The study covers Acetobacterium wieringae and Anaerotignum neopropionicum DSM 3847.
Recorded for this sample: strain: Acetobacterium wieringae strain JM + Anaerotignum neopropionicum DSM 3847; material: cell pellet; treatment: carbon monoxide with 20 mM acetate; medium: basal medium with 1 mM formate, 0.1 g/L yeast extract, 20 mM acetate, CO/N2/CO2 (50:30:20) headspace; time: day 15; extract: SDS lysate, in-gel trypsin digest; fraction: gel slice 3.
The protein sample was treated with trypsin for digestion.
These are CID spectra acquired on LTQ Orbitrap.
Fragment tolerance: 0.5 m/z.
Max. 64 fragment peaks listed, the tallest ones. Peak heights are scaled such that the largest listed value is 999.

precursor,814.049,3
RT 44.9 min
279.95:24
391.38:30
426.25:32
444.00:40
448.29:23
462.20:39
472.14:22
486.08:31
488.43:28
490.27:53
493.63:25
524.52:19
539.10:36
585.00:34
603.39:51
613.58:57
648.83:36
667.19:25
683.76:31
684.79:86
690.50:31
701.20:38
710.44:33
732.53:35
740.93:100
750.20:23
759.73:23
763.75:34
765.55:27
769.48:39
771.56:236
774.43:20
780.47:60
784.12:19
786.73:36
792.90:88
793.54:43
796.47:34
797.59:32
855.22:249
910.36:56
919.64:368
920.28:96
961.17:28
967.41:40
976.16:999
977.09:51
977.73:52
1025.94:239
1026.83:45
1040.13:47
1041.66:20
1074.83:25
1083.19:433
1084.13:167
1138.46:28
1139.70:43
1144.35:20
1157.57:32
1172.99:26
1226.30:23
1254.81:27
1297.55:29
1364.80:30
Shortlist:
1. AGM(ox)DVLEEVLAAGEGEGGYEDKGK, 90%
PTMs: oxidation on M3
Formula: C102H162N26O41S
Explained intensity: 60%
Bonds covered: 10 of 23
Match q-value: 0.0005
Fragment assignments:
976.16 → y19²⁺
1083.19 → y21²⁺
919.64 → y18²⁺
855.22 → y17²⁺
1025.94 → y20²⁺
771.56 → y22³⁺
740.93 → y15²⁺
684.79 → y14²⁺
490.27 → b5
603.39 → b6
648.83 → y13²⁺
796.47 → y7
472.14 → b5-H2O